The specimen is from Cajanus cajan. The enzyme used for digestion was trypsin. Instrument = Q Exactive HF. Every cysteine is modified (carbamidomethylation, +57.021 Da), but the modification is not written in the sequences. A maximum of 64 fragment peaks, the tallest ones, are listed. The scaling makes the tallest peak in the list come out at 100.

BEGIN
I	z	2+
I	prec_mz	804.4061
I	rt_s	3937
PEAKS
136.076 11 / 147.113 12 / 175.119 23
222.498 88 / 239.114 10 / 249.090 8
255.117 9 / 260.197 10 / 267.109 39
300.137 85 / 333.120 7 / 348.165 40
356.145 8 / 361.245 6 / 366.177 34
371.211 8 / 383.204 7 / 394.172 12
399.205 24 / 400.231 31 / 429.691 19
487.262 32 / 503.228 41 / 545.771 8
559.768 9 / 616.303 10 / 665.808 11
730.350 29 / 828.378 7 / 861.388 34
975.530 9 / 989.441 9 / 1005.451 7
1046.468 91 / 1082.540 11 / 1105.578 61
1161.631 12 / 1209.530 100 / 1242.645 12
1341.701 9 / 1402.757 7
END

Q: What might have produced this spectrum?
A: HEVHPEEFIETLK [firm]

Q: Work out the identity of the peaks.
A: 147.113 [y1]; 239.114 [a2]; 260.197 [y2]; 267.109 [b2]; 348.165 [b3-H2O]; 356.145 [int PEE]; 361.245 [y3]; 366.177 [b3]; 429.691 [b7++]; 559.768 [b9++]; 665.808 [b11-H2O++]; 1005.451 [b8]; 1105.578 [y9]; 1242.645 [y10]; 1341.701 [y11]

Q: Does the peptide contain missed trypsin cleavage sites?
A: Count: 0.

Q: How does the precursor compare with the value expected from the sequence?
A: m/z calculated: 804.4068. Resulting error: -0.9 ppm.